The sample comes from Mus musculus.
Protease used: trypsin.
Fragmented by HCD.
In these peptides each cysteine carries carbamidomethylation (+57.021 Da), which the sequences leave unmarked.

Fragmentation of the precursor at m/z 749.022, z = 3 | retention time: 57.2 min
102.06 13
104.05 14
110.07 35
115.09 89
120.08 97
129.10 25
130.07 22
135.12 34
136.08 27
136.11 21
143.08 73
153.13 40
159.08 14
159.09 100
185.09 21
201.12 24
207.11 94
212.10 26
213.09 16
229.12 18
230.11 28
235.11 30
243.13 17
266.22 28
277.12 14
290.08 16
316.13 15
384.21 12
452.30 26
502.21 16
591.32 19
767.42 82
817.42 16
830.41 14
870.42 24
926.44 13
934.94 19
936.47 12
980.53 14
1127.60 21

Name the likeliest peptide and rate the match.
AASFECEVSHFNVPSMWLK[Label:13C(6)]
Est. probability: 0.99

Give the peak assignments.
- 102.06: imm E
- 104.05: imm M
- 110.07: imm H
- 115.09: a2+
- 120.08: imm F
- 135.12: y1-H2O+
- 136.11: y1-NH3+
- 143.08: b2+
- 153.13: y1+
- 159.08: int. AS
- 159.09: imm W
- 185.09: int. PS
- 201.12: int. EV-CO
- 207.11: int. SF-CO
- 212.10: b3-H2O+
- 229.12: int. EV
- 230.11: b3+
- 235.11: int. SF
- 266.22: y2+
- 277.12: int. FE
- 290.08: int. EC
- 316.13: int. PSM
- 384.21: y6++
- 452.30: y3+
- 502.21: int. PSMW
- 767.42: y6+
- 870.42: y14++
- 934.94: y15++
- 980.53: y8+
- 1127.60: y9+

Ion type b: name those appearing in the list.
b2 and b3.

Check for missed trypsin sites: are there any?
The peptide contains none.

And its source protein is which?
Titin (Ttn, A2ASS6), residues 2904 to 2922.